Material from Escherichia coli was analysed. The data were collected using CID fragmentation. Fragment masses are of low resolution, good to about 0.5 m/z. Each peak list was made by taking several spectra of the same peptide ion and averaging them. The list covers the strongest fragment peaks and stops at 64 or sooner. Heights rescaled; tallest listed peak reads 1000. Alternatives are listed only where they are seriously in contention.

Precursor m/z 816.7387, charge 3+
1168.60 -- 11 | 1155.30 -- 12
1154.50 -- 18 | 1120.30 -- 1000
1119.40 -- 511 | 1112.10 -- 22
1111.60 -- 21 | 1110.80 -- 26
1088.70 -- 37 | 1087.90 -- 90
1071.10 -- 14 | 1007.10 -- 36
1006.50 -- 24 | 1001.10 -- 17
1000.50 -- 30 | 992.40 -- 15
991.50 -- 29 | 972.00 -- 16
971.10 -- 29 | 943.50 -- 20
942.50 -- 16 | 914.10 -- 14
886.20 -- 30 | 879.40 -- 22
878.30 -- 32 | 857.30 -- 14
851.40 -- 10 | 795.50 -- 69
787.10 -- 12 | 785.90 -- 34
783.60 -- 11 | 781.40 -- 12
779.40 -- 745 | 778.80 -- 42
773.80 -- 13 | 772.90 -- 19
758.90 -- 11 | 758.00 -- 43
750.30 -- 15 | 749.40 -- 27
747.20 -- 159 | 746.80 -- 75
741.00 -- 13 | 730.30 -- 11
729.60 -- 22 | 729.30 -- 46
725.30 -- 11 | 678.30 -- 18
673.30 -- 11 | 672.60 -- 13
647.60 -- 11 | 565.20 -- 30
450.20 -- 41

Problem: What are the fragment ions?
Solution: 450.20 is y_3, 565.20 is y_4, 749.40 is y_6, 878.30 is y_7, 991.50 is y_8, 971.10 is y_16++, 1006.50 is y_17++, 1119.40 is y_19++, 779.40 is y_20+++, 729.30 is b_13++, 785.90 is b_14++, 750.30 is y_6 isotope, 879.40 is y_7 isotope, 992.40 is y_8 isotope

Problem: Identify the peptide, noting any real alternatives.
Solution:
#1 LPPEANLM[+15.9949]GFAHYLEALDFQR: 99%

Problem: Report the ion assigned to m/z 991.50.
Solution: m/z 991.50 = y_8; the last 8 residues (LEALDFQR), charge 1+.

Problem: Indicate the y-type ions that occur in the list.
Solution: y3, y4, y6, y7, y8, y16, y17, y19 and y20.